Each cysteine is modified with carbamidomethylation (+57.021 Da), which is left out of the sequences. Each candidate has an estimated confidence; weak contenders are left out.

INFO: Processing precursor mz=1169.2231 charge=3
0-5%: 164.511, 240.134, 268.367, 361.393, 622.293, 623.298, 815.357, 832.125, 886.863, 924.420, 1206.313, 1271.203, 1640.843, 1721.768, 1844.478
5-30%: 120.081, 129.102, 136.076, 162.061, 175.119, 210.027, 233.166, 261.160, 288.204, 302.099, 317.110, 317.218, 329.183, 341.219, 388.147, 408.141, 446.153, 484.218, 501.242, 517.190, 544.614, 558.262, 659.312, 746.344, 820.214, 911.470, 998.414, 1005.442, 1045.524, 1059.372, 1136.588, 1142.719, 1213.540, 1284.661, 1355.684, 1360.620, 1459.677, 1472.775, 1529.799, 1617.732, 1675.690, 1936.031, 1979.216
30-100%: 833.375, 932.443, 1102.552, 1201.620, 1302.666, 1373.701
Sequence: LFYEDGSGEKSFVASNDEGVATVGLVSSTGPGGDR via the M+1 peak (strong)
Molecular formula: C150H230N40O57
Calculated monoisotopic mass: 3503.6329 Da
Cleavages seen: 20 of 34
From protein: Plexin-B2 (PLXNB2, O15031)
Location: 132-166
Species: Homo sapiens
Neutral mass: 3504.647 Da (M+1 peak)
Peak assignments:
- 120.081: imm. F
- 136.076: imm. Y
- 175.119: y1
- 233.166: a2
- 261.160: b2
- 302.099: int. EDG
- 317.110: int. SND
- 329.183: int. GVAT
- 388.147: int. ASND
- 408.141: int. YED
- 446.153: int. SNDE
- 484.218: y5-NH3
- 501.242: y5
- 558.262: y6
- 659.312: y7
- 746.344: y8
- 833.375: y9
- 932.443: y10
- 998.414: b9
- 1045.524: y11
- 1102.552: y12
- 1201.620: y13
- 1213.540: b11
- 1284.661: y14-H2O
- 1302.666: y14
- 1355.684: y15-H2O
- 1360.620: b12
- 1373.701: y15
- 1459.677: b13
- 1472.775: y16
- 1529.799: y17
- 1617.732: b15

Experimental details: Species sampled: Homo sapiens. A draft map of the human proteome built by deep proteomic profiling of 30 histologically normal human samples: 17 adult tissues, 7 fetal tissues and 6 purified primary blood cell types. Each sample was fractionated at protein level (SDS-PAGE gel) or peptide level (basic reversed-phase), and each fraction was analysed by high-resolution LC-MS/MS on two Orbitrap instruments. Sample details: clinical group: histologically normal; time: fetal; material: heart; extract: basic reversed-phase peptide fractionation; method: basic reversed-phase fractionation, LTQ Orbitrap Elite; fraction: 05. Peptides were produced with trypsin as the protease. Peptides were fragmented with HCD.